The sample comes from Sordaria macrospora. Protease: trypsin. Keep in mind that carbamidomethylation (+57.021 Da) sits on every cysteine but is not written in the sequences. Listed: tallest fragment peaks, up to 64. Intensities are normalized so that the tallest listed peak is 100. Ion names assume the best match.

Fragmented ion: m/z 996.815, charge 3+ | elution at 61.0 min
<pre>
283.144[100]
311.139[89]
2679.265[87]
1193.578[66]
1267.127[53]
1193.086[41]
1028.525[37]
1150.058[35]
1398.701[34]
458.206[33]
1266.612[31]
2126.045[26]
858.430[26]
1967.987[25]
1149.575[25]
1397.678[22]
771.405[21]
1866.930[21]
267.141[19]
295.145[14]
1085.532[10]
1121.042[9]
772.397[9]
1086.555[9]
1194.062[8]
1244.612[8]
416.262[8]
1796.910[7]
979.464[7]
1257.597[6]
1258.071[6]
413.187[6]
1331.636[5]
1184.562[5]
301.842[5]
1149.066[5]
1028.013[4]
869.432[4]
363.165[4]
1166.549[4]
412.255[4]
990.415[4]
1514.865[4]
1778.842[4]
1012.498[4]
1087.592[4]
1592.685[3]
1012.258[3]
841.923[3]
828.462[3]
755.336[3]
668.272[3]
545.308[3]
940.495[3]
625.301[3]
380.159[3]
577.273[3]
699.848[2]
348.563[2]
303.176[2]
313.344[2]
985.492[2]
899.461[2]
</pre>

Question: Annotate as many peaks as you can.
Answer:
| m/z | ion |
|---|---|
| 303.176 | y2 |
| 416.262 | y3 |
| 545.308 | y4 |
| 771.405 | y6 |
| 858.430 | y7 |
| 1028.525 | y9 |
| 1397.678 | y14 |
| 1866.930 | y18 |
| 1967.987 | y19 |
| 1028.013 | y20^2+ |
| 2126.045 | y21 |
| 1149.066 | y23^2+ |
| 311.139 | b2 |
| 458.206 | b3 |
| 1257.597 | y25-NH3^2+ |
| 283.144 | a2 |
| 295.145 | int(FF) |

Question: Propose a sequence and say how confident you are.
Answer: YFFFSGNASTANRQPGGTGGLSPEELQR
Confidence in the match: 0.99